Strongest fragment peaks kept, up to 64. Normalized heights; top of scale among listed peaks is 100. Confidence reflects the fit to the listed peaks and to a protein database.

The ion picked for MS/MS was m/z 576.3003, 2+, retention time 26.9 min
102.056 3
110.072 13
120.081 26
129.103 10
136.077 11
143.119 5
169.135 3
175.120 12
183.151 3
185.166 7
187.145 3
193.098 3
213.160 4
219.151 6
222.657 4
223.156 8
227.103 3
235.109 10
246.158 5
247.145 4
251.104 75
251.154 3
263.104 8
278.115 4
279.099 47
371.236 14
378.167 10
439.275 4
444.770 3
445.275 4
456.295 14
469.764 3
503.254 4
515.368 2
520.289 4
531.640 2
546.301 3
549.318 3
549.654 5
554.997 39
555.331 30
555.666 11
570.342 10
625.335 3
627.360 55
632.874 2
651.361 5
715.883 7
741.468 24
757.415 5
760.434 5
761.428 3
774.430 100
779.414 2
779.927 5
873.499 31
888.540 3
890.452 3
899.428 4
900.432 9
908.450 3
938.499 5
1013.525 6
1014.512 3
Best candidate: DYVFGNPIAR
Certainty: 99%
Other candidates: none in contention
Mods: none | Chemical formula: C53H78N14O15 | Calculated monoisotopic mass: 1150.5771 Da | Matched intensity: 56% | Taxon: Acididesulfobacillus acetoxydans | Measured neutral mass: 1150.586 Da
Peak identities: y1 +R (175.120), y2 +A (246.158), y4 +PI (456.295), y5 +N (570.342), y6 +G (627.360), y7 +F (774.430), y8 +V (873.499), b2 +DY (279.099), b3 +V (378.167), a2 (251.104), int. VF-CO (219.151), int. VF (247.145), immonium F (120.081), immonium Y (136.077)

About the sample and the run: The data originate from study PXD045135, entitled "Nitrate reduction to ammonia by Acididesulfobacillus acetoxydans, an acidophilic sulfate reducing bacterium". The sample material stems from Acididesulfobacillus acetoxydans. Conditions of this sample: strain: DSM 29876; material: cells; medium: anoxic basal medium with glycerol and yeast extract; time: mid-exponential phase; treatment: nitrate as electron acceptor (20 mM nitrate). The proteins were cleaved with trypsin. Spectra were acquired by HCD fragmentation; the instrument was Orbitrap Exploris 480.